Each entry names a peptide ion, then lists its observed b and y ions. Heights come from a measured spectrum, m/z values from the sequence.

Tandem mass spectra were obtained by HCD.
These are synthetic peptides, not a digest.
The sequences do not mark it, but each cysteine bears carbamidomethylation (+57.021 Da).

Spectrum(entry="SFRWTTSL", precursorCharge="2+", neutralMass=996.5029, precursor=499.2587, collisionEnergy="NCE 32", peaks=[(132.102, 100, "y1"), (219.134, 98, "y2"), (235.108, 9, "b2"), (289.148, 1, "b4++"), (320.182, 4, "y3"), (391.209, 38, "b3"), (577.288, 15, "b4"), (607.309, 3, "y5"), (678.336, 40, "b5"), (763.410, 25, "y6"), (779.383, 49, "b6"), (866.416, 44, "b7"), (910.478, 2, "y7")])

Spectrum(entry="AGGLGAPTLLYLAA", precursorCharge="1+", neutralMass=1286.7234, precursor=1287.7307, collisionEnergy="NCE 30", peaks=[(299.171, 18, "b4"), (356.193, 52, "b5"), (427.230, 92, "b6"), (625.330, 54, "b8"), (738.414, 100, "b9"), (851.499, 77, "b10"), (861.508, 37, "y8"), (1014.562, 71, "b11"), (1127.646, 24, "b12")])

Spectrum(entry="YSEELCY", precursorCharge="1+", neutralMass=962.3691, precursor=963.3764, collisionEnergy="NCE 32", peaks=[(182.081, 4, "y1"), (251.103, 40, "b2"), (342.112, 100, "y2"), (380.145, 31, "b3"), (455.196, 11, "y3"), (509.188, 78, "b4"), (622.272, 15, "b5")])

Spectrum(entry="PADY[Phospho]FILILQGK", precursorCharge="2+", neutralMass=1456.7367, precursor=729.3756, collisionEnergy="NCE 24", peaks=[(147.113, 5, "y1"), (169.097, 18, "b2"), (204.134, 42, "y2"), (284.124, 10, "b3"), (332.193, 35, "y3"), (445.277, 100, "y4"), (527.154, 23, "b4"), (558.361, 42, "y5"), (671.445, 57, "y6"), (674.222, 35, "b5"), (680.849, 10, "y11++"), (784.529, 23, "y7"), (787.306, 57, "b6"), (900.390, 72, "b7"), (931.598, 14, "y8"), (1013.474, 71, "b8"), (1126.558, 20, "b9"), (1174.627, 5, "y9"), (1254.617, 10, "b10"), (1289.654, 36, "y10"), (1360.691, 10, "y11")])

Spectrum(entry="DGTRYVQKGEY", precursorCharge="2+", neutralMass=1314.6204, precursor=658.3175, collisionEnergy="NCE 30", peaks=[(182.081, 23, "y1"), (274.103, 2, "b3"), (311.124, 4, "y2"), (346.672, 1, "b6++"), (368.145, 6, "y3"), (410.701, 4, "b7++"), (430.204, 9, "b4"), (474.749, 7, "b8++"), (496.240, 35, "y4"), (503.259, 35, "b9++"), (567.781, 100, "b10++"), (593.268, 12, "b5"), (600.804, 92, "y10++"), (624.299, 9, "y5"), (692.336, 46, "b6"), (723.367, 3, "y6"), (820.395, 84, "b7"), (886.430, 3, "y7"), (948.490, 35, "b8"), (1005.511, 10, "b9"), (1134.554, 3, "b10")])